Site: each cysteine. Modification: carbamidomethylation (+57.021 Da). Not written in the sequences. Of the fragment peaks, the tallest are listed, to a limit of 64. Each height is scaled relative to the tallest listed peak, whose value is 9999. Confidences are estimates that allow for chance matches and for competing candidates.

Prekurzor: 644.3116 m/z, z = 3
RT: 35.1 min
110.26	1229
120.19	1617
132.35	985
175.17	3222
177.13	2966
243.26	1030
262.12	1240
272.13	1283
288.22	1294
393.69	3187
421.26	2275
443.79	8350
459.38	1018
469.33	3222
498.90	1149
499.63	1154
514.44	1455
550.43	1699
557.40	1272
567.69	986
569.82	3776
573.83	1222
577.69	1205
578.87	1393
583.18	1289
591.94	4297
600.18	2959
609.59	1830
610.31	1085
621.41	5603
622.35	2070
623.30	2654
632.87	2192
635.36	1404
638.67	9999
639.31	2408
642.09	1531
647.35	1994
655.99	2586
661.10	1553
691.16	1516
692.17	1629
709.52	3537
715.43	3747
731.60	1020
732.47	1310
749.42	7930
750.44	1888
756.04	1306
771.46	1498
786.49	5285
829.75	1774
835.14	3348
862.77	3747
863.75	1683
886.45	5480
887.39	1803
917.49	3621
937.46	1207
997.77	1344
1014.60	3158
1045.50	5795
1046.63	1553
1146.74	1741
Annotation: 110.26 [imm H]; 120.19 [imm F]; 175.17 [y1]; 393.69 [b7^2]; 421.26 [y3]; 443.79 [y7^2]; 459.38 [b8^2]; 514.44 [b9-H2O^2]; 550.43 [y4]; 591.94 [b10^2]; 621.41 [y5]; 622.35 [y5 isotope]; 638.67 [prec-H2O^3]; 655.99 [b11^2]; 715.43 [b6]; 732.47 [y6-NH3]; 749.42 [y6]; 750.44 [y6 isotope]; 756.04 [b13^2]; 786.49 [b7]; 829.75 [b14^2]; 886.45 [y7]; 887.39 [y7 isotope]; 917.49 [b8]; 1014.60 [y8]; 1045.50 [b9]; 1046.63 [b9 isotope]
ID: SRDVQEAMQHQAEFVR
Probability correct: 99%
Modifications: none | Precursor error: +0.7 ppm | Share of listed intensity explained: 58% | Backbone bonds with an ion: 10 of 15 | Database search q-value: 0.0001 | Order not shown by the fragments: S1-E6

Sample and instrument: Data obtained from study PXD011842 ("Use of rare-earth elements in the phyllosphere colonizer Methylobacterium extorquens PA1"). The biological material was derived from Methylorubrum extorquens PA1. Recorded for this sample: strain: PA1; material: bacterial cells. The proteins were cleaved with trypsin. Run on Orbitrap Fusion, fragmented with HCD. Fragment masses are of low resolution, good to about 0.5 m/z.